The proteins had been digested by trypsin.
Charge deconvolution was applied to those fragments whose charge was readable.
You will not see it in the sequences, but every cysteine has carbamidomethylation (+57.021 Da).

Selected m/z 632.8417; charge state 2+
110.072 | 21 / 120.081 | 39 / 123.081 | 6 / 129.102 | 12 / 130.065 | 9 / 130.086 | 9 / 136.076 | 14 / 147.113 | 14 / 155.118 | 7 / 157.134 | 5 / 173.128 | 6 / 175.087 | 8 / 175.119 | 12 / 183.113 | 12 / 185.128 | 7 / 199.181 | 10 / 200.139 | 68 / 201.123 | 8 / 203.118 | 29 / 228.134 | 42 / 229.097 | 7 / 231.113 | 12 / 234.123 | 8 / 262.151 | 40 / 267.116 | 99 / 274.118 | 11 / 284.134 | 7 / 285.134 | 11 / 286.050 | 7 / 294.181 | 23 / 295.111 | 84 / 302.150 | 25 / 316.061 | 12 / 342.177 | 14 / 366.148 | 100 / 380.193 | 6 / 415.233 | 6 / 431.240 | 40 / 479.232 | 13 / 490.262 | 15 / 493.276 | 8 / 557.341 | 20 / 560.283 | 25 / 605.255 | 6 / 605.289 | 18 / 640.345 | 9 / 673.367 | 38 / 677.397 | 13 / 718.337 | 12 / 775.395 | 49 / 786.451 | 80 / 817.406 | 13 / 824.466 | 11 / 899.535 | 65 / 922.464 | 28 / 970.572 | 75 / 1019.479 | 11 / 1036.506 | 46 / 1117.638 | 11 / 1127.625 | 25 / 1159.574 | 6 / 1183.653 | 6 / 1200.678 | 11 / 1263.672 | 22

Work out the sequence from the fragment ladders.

The precursor has m/z 632.8417 and charge 2+, which gives a neutral mass of 1263.669 Da.

y ladder, starting at 19.018 for water plus a proton, read from the C-terminus:
y1 147.113: +128.095 = K
y2 294.181: +147.068 = F
y3 431.240: +137.059 = H
y4 560.283: +129.043 = E
y5 673.367: +113.084 = L/I
y6 786.451: +113.084 = L/I
y7 899.535: +113.084 = L/I
y8 970.572: +71.037 = A
y9 1117.638: +147.066 = F
Final y -> MH+: 147.04 = M(+15.99)

b ions: N-terminus first, starting mass one proton (1.007):
b2 295.111: +294.104 = a gap that may be F + M(+15.99), or M + Y (this step gives no order)
b3 366.148: +71.037 = A
b4 479.232: +113.084 = L/I

The peptide in the match is M(ox)FAILLEHFK, at 1263.669 Da by calculation. The masses do not tell L from I, so that choice is not read from the ladders.

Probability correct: 99%
Assigned peaks: 147.113 y1 +K; 294.181 y2 +F; 431.240 y3 +H; 560.283 y4 +E; 673.367 y5 +L; 786.451 y6 +L; 899.535 y7 +I; 970.572 y8 +A; 1117.638 y9 +F; 295.111 b2 +M(ox)F; 366.148 b3 +A; 479.232 b4 +I; 129.102 y1-H2O; 130.086 y1-NH3; 231.113 b2-CH4SO; 302.150 b3-CH4SO; 415.233 b4-CH4SO; 267.116 a2; 157.134 AI-CO internal; 185.128 AI internal; 285.134 HF internal; 380.193 LEH internal; 493.276 LLEH internal; 110.072 imm H; 120.081 imm F